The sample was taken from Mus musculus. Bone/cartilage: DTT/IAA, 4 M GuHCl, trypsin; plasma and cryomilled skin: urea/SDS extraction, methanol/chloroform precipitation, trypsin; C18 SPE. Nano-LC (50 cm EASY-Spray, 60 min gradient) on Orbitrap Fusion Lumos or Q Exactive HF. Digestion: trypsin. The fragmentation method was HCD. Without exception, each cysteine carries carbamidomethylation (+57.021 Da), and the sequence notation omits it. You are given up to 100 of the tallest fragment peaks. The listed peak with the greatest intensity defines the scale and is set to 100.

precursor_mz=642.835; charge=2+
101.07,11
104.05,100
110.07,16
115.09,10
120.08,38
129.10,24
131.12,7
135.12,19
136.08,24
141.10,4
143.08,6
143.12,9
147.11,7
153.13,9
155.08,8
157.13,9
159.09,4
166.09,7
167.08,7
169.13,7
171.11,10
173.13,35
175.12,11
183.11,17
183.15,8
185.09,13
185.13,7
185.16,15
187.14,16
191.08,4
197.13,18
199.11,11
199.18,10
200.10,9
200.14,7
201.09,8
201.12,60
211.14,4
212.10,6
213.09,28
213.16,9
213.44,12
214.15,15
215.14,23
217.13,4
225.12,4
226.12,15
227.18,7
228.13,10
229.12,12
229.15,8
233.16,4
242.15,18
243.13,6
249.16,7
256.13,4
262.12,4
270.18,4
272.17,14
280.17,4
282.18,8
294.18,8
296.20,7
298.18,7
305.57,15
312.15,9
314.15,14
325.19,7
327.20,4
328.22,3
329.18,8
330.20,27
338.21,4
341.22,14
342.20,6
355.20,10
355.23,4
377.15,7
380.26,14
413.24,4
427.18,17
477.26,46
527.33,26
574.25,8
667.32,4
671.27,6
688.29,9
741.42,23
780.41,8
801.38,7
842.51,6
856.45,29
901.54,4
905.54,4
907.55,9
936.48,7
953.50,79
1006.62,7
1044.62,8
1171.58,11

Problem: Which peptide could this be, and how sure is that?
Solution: ISMPDVDFNLK(+6)
Probability: 0.99
Next best: none

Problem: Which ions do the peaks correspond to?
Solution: 104.05 = immonium M, 120.08 = immonium F, 135.12 = y1-H2O, 153.13 = y1, 173.13 = a2, 183.11 = b2-H2O, 201.12 = b2, 312.15 = internal-PDV, 314.15 = b3-H2O, 377.15 = internal-DFN, 380.26 = y3, 427.18 = internal-PDVD, 477.26 = y8++, 527.33 = y4, 574.25 = internal-PDVDF, 688.29 = internal-PDVDFN, 741.42 = y6, 856.45 = y7, 936.48 = y8-NH3, 953.50 = y8, 1171.58 = y10

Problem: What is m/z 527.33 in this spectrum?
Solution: m/z 527.33: y4, the last 4 residues (FNLK), charge 1+.